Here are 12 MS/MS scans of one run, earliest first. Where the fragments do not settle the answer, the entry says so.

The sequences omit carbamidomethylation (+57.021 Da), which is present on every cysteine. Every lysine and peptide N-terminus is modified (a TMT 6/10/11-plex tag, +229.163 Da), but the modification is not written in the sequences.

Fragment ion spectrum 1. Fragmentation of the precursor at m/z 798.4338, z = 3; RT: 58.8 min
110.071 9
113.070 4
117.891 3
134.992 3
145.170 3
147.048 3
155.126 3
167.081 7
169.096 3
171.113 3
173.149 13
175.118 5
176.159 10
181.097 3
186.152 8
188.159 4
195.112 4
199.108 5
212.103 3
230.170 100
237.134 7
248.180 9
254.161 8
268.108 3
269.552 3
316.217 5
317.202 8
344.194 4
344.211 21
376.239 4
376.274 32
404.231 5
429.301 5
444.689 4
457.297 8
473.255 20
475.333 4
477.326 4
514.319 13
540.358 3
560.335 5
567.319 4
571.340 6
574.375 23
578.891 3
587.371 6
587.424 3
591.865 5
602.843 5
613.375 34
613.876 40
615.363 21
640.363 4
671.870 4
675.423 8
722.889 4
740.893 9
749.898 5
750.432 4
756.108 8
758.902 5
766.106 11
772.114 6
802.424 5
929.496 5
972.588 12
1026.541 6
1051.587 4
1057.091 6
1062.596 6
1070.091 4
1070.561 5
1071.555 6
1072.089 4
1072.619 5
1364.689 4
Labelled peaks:
cleaved tag 230.170
y9²⁺ iso1 613.876
y9²⁺ 613.375
y1 376.274
y3 574.375
b1 344.211
b4 615.363
b3 514.319
y7 972.588
y4 675.423
b2 457.297
b9-H3PO4 iso1 1071.555
a4 587.371
a1 316.217
b9-H3PO4 1070.561
a2 429.301
y2 477.326
Putative peptide: NLGTPTSST[Phospho]PRPSITPTK (confidence 45%); NLGTPTS[Phospho]STPRPSITPTK (confidence 25%); NLGTPT[Phospho]SSTPRPSITPTK (confidence 15%); NLGTPTSS[Phospho]TPRPSITPTK (confidence 10%)

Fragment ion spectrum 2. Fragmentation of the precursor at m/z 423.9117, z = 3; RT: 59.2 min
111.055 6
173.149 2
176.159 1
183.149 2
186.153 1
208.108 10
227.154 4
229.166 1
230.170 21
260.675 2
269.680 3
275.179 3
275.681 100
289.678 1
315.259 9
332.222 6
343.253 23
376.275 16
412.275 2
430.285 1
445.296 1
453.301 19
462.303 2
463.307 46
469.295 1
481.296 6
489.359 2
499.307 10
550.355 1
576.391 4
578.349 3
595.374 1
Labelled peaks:
y2 463.307
b1 343.253
cleaved tag 230.170
y1 376.275
b3-H3PO4 499.307
a1 315.259
y3 576.391
b2-H2O 412.275
b2 430.285
y2-H2O 445.296
Putative peptide: LSS[Phospho]PISK (confidence 90%); LSS[Phospho]PLSK (confidence 5%)
PTMs: phosphorylation on S3
Cleavages seen: 5 of 6
Order not fixed by the main ion series: S3-P4

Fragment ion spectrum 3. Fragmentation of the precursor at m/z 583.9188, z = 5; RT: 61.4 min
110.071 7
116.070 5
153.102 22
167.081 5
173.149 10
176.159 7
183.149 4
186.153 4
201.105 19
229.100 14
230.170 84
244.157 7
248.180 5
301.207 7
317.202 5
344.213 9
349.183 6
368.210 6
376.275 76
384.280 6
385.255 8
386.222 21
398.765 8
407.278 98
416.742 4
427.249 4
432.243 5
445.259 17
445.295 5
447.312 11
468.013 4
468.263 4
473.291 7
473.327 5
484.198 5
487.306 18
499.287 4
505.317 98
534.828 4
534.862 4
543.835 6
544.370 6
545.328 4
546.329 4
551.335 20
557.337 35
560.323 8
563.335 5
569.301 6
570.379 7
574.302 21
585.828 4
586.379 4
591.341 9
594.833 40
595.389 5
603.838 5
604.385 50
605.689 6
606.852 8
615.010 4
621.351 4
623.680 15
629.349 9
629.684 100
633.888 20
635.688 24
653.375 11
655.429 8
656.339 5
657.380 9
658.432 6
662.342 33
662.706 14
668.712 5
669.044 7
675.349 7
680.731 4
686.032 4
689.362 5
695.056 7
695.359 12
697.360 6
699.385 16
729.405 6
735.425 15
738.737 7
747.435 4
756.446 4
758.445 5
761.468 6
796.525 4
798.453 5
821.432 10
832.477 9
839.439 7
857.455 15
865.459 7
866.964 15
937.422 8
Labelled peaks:
y2 505.317
cleaved tag 230.170
y1 376.275
y3 604.385
b7-H3PO4²⁺ 594.833
b11³⁺ 662.342
b3 574.302
y2-H2O 487.306
b2 445.259
internal-PEKD 699.385
y4 735.425
b12³⁺ 695.359
b1 344.213
y5 832.477
b6²⁺ 560.323
b4 675.349
y2-H2O²⁺ 244.157
internal-PEKDV 798.453
y3-H2O 586.379
b2-H2O 427.249
y5²⁺ 416.742
Putative peptide: NTETSKS[Phospho]PEKDVPMVEK (confidence 95%)
PTMs: phosphorylation on S7
Cleavages seen: 11 of 16
Order not fixed by the main ion series: S5-K6, S7-D11

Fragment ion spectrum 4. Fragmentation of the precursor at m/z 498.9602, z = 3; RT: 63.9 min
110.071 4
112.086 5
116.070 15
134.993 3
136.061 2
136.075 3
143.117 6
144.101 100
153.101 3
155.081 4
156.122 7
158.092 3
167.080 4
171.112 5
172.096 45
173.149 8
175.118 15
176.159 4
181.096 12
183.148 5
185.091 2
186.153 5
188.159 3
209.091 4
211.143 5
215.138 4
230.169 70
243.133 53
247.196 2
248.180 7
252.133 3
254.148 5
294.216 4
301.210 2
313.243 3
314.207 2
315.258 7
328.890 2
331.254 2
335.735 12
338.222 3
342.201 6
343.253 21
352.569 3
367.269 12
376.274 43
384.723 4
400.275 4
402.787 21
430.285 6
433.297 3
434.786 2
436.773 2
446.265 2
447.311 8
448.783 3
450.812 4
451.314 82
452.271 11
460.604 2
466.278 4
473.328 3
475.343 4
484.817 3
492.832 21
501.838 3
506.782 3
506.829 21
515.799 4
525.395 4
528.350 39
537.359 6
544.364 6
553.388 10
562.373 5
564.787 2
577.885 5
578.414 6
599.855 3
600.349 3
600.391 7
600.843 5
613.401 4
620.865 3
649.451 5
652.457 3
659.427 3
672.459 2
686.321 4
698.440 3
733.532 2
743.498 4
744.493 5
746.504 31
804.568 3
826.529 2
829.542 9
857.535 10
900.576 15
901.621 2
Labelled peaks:
cleaved tag 230.169
y1 376.274
b1 343.253
y2 447.311
a1 315.258
y2-NH3 430.285
y3 544.364
Putative peptide: LNLT[Phospho]LSPAK (confidence 45%); LNLTLS[Phospho]PAK (confidence 45%)

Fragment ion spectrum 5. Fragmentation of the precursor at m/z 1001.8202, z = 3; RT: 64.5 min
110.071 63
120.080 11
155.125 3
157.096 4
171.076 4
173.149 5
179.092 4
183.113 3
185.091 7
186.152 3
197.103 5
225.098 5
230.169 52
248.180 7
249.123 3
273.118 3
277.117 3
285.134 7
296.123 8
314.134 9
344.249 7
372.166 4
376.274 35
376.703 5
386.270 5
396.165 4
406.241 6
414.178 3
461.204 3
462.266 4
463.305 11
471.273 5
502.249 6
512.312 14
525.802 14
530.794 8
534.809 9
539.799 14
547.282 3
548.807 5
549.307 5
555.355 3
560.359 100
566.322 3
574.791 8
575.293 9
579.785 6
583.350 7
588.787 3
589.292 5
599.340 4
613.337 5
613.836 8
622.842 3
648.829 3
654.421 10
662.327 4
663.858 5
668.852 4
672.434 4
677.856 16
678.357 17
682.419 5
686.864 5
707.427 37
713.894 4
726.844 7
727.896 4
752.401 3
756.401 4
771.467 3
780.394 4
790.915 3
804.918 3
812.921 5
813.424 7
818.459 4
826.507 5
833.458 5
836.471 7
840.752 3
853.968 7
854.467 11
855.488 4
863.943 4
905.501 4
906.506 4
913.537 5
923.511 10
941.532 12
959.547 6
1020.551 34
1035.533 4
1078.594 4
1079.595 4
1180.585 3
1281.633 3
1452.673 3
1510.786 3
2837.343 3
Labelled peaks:
y3 560.359
imm(H) 110.071
cleaved tag 230.169
y4 707.427
y1 376.274
y7 1020.551
b11-H3PO4²⁺ iso1 678.357
b11-H3PO4²⁺ 677.856
b3-H2O 512.312
b9-H3PO4²⁺ 539.799
b8-H3PO4 941.532
y2 463.305
imm(F) 120.080
internal-PSE 314.134
internal-PSE-H2O 296.123
b10-H3PO4²⁺ iso1 613.836
y5 836.471
internal-HF 285.134
b4-H2O 583.350
b11²⁺ 726.844
b14-H3PO4²⁺ iso1 813.424
internal-PS 185.091
b9-H2O²⁺ 579.785
b10-H3PO4²⁺ 613.337
b1 386.270
b5-H2O 682.419
b8-H3PO4²⁺ 471.273
b14-H3PO4²⁺ 812.921
internal-HFE-H2O 396.165
b9-H3PO4 iso1 1079.595
internal-VG 157.096
b10²⁺ 662.327
b7-NH3 855.488
y5-H2O 818.459
b9-H3PO4 1078.594
y9 1281.633
internal-FE 277.117
internal-FE-CO 249.123
b6 771.467
internal-PSEF 461.204
b9²⁺ 588.787
y8 1180.585
internal-GNT 273.118
b13-H3PO4 1510.786
b11 1452.673
internal-HFE 414.178
Putative peptide: RGSAVATS[Phospho]HFEVGNTCPSEFPSK (confidence 55%); RGS[Phospho]AVATSHFEVGNTCPSEFPSK (confidence 35%); RGSAVAT[Phospho]SHFEVGNTCPSEFPSK (confidence 5%)

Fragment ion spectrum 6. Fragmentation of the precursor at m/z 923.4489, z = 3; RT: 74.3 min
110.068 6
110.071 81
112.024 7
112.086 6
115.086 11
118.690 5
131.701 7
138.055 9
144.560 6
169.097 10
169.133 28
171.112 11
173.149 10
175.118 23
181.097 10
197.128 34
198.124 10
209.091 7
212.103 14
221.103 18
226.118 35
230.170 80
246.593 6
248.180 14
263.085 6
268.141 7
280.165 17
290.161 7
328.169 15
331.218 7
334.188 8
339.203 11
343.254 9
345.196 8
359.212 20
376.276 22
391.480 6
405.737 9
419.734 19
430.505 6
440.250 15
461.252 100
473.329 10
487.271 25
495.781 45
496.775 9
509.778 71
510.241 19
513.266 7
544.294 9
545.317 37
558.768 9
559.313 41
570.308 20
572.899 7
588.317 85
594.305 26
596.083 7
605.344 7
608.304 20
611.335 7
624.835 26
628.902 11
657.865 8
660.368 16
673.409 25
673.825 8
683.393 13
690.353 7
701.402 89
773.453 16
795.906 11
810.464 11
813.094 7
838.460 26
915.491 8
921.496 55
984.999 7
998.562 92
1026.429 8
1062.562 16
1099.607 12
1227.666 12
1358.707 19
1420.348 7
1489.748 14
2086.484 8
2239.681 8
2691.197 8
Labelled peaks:
b6-H3PO4²⁺ 461.252
y9-CH4SO 998.562
b4 701.402
b3 588.317
imm(H) 110.071
cleaved tag 230.170
b7-H3PO4²⁺ 509.778
b6-H3PO4 921.496
b8-H3PO4²⁺ 559.313
internal-PQ 226.118
internal-PV 197.128
internal-PV-CO 169.133
b9-H3PO4²⁺ 624.835
b5 838.460
b2 487.271
a4 673.409
y1 175.118
b1 359.212
b3-H2O 570.308
b8²⁺ 608.304
b5²⁺ 419.734
y12-CH4SO 1358.707
b6²⁺ 510.241
y9 1062.562
y6-CH4SO 660.368
y7-CH4SO 773.453
internal-TPQL 440.250
internal-PVM 328.169
y13-CH4SO 1489.748
b4-H2O 683.393
y10-CH4SO 1099.607
y11-CH4SO 1227.666
internal-PQL 339.203
a5 810.464
internal-PQ-CO 198.124
b7²⁺ 558.768
b9²⁺ 673.825
a1 331.218
b10-H3PO4²⁺ 690.353
imm(R-NH3) 112.086
Putative peptide: EQTLHT[Phospho]PVMMQTPQLTSTIM[Oxidation]R (confidence 98%)
PTMs: phosphorylation on T6 and oxidation on M20
Cleavages seen: 11 of 20
Order not fixed by the main ion series: M10-T12, P13-M20

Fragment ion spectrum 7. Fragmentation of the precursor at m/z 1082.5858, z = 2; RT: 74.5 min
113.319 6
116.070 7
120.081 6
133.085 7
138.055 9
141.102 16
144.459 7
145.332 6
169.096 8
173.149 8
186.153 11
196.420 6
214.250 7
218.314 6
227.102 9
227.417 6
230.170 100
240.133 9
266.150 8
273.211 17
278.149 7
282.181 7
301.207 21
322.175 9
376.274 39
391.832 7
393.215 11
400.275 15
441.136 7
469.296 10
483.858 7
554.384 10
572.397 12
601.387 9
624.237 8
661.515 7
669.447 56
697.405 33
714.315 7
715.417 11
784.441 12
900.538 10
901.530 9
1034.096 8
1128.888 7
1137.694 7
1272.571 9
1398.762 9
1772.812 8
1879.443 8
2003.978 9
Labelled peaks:
cleaved tag 230.170
y4 669.447
y1 376.274
b5-H2O 697.405
b1 301.207
a1 273.211
b2 400.275
b6-H3PO4 784.441
y3 572.397
b5 715.417
y7 900.538
y3-H2O 554.384
b3-H2O 469.296
Putative peptide: AVSLDS[Phospho]PVSVGSSPPVK (confidence 80%); AVS[Phospho]LDSPVSVGSSPPVK (confidence 15%)

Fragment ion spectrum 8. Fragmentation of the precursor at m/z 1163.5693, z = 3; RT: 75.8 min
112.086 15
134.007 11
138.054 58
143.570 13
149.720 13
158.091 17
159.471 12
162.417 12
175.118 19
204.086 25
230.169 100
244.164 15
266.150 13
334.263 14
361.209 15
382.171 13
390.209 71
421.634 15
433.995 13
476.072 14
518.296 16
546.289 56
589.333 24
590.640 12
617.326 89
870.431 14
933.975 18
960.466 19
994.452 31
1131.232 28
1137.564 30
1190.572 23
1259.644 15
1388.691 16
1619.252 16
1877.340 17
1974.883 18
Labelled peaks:
cleaved tag 230.169
b4 617.326
y3 390.209
b3 546.289
y9 994.452
a4 589.333
y11 1190.572
y1 175.118
y1-NH3 158.091
a3 518.296
b1 361.209
imm(R-NH3) 112.086
internal-PPA 266.150
Putative peptide: MGQAPSQSLLPPAQDQPRS[Phospho]PVPSAFSDQSR (confidence 30%); MGQAPS[Phospho]QSLLPPAQDQPRSPVPSAFSDQSR (confidence 15%); MGQAPSQS[Phospho]LLPPAQDQPRSPVPSAFSDQSR (confidence 10%)

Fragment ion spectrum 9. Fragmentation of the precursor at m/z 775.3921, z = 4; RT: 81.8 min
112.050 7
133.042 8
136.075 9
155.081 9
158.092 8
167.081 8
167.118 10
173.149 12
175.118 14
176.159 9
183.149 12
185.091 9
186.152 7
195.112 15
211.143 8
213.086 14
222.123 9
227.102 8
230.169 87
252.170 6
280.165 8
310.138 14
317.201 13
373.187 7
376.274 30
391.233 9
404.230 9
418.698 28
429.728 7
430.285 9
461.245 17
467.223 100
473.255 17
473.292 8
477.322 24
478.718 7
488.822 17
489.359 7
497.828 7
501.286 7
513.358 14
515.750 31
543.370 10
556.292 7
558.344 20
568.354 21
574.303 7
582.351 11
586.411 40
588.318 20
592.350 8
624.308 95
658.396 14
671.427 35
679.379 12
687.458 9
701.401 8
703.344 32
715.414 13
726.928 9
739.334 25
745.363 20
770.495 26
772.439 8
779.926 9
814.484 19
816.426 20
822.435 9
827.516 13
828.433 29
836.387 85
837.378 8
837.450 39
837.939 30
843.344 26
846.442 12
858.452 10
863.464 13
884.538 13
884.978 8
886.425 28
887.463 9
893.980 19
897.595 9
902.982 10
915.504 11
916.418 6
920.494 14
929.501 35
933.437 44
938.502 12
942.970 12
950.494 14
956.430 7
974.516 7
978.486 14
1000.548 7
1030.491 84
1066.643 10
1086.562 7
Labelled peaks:
y9²⁺ 467.223
y6 624.308
cleaved tag 230.169
y8 836.387
y10 1030.491
y9 933.437
b14-H3PO4²⁺ 929.501
internal-DKDD 703.344
y10²⁺ 515.750
y8²⁺ 418.698
b12²⁺ 886.425
b6 843.344
y7 739.334
internal-DKD 588.318
b6-H3PO4 745.363
b13-H3PO4²⁺ 893.980
y5 461.245
b3-H3PO4 473.255
internal-PP 195.112
y1 175.118
b14²⁺ 978.486
internal-PPD 310.138
internal-PD 213.086
b1 317.201
internal-IP-CO 183.149
b13²⁺ 942.970
internal-PP-CO 167.118
b7-H3PO4 858.452
imm(Y) 136.075
y5-H2O²⁺ 222.123
internal-PD-CO 185.091
b11-H3PO4²⁺ 779.926
internal-LDKD 701.401
internal-DK 473.292
internal-IP 211.143
y1-NH3 158.092
b4-H3PO4 574.303
b9-H3PO4 1086.562
b7 956.430
y9-NH3 916.418
Putative peptide: SS[Phospho]STGNLLDKDDLAIPPPDYGAASR (confidence 50%); SSS[Phospho]TGNLLDKDDLAIPPPDYGAASR (confidence 35%); SSST[Phospho]GNLLDKDDLAIPPPDYGAASR (confidence 10%)

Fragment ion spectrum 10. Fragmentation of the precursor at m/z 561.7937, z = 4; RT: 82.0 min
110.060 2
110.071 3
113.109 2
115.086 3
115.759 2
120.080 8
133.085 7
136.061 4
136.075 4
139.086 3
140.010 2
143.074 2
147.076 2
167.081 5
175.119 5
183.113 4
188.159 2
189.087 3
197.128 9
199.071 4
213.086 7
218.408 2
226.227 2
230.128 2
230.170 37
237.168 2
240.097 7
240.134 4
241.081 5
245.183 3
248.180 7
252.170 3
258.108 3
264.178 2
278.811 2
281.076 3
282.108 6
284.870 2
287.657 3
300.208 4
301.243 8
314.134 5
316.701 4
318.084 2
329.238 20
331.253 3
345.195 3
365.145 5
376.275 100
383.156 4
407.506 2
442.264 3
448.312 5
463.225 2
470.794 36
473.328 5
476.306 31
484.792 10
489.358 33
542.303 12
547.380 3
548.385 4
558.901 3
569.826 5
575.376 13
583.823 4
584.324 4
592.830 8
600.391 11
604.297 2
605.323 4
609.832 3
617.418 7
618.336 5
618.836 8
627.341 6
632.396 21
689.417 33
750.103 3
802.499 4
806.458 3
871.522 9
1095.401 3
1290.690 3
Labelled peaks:
y1 376.275
cleaved tag 230.170
y2 489.358
b5 689.417
b2 476.306
b4 632.396
b1 329.238
b3 575.376
y3-NH3 600.391
b7-H3PO4 871.522
imm(F) 120.080
a1 301.243
internal-PD 213.086
y3 617.418
internal-EQ-H2O 240.097
internal-PDT 314.134
a2 448.312
b6 802.499
a3 547.380
internal-EQ 258.108
y2²⁺ 245.183
internal-TS 189.087
Putative peptide: VFVGGLS[Phospho]PDTSEEQIK (confidence 98%)
PTMs: phosphorylation on S7
Cleavages seen: 9 of 15
Order not fixed by the main ion series: S7-E13

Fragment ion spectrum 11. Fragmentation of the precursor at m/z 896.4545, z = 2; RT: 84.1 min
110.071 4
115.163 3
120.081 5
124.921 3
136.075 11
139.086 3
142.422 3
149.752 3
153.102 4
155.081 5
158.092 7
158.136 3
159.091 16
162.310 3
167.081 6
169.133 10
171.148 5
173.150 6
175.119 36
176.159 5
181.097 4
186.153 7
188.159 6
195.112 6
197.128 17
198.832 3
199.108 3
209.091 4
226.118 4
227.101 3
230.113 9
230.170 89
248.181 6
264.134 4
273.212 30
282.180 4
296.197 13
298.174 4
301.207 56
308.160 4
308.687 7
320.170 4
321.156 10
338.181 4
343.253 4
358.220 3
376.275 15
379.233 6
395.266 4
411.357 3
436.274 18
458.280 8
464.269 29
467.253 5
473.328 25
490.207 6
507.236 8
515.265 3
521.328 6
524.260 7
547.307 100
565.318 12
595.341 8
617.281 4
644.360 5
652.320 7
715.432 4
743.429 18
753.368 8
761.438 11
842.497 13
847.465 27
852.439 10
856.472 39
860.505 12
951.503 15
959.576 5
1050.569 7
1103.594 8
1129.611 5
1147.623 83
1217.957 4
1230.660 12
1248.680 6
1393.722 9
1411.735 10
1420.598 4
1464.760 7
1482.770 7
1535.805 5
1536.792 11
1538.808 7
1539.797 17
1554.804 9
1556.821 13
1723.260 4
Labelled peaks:
b3-H3PO4 547.307
cleaved tag 230.170
y9 1147.623
b1 301.207
y1 175.119
a1 273.212
b2 464.269
prec-H3PO4²⁺ 847.465
a2 436.274
b5-H3PO4 743.429
internal-PV 197.128
imm(W) 159.091
y7 951.503
internal-PVV 296.197
b6-H3PO4 842.497
y10-H3PO4 1230.660
imm(Y) 136.075
y6 852.439
y2-NH3 321.156
internal-PV-CO 169.133
y11-H3PO4 1393.722
internal-TQ 230.113
y3-NH3 507.236
y5 753.368
y3 524.260
y4 652.320
y8 1050.569
y1-NH3 158.092
y7-H2O²⁺ 467.253
y9-H2O 1129.611
b4-H3PO4 644.360
y2 338.181
internal-PVVV 395.266
y2-H2O 320.170
Putative peptide: AYT[Phospho]PVVVTQWYR (confidence 99%)
PTMs: phosphorylation on T3
Cleavages seen: 11 of 11
Order not fixed by the main ion series: none

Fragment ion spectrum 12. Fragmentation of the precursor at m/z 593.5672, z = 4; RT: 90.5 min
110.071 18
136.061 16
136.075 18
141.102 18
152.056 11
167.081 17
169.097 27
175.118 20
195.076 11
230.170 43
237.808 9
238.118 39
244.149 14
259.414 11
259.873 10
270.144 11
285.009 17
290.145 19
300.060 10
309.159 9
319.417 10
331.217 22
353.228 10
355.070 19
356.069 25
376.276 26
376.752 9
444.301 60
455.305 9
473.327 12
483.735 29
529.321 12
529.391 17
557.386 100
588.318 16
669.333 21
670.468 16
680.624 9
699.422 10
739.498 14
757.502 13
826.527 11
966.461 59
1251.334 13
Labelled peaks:
b3 557.386
b2 444.301
y8 966.461
cleaved tag 230.170
y8²⁺ 483.735
internal-PA 169.097
b1 331.217
y5 669.333
y1 175.118
y2 290.145
internal-PA-CO 141.102
imm(H) 110.071
a3 529.391
b4 670.468
b5-H2O 739.498
b5 757.502
b6-H2O 826.527
Putative peptide: TLLISSLS[Phospho]PALPAEHLEDR (confidence 90%); TLLISS[Phospho]LSPALPAEHLEDR (confidence 10%)
PTMs: phosphorylation on S8
Cleavages seen: 9 of 18
Order not fixed by the main ion series: S6-L11, P12-E14, H15-E17

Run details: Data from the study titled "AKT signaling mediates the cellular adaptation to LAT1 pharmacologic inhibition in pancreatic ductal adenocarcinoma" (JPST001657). The sample derives from Homo sapiens. The study asks how pancreatic cancer cells adapt to pharmacologic inhibition of the amino acid transporter LAT1. MIA PaCa-2 cells were treated with the LAT1 inhibitor JPH203, and a second experiment combined it with the AKT inhibitor MK-2206. Each experiment is one TMT-multiplexed set: the phosphoproteomics set was enriched by IMAC and run as several fractions, and the combination set was run as two runs. Protease used: trypsin. These spectra were measured on Q Exactive.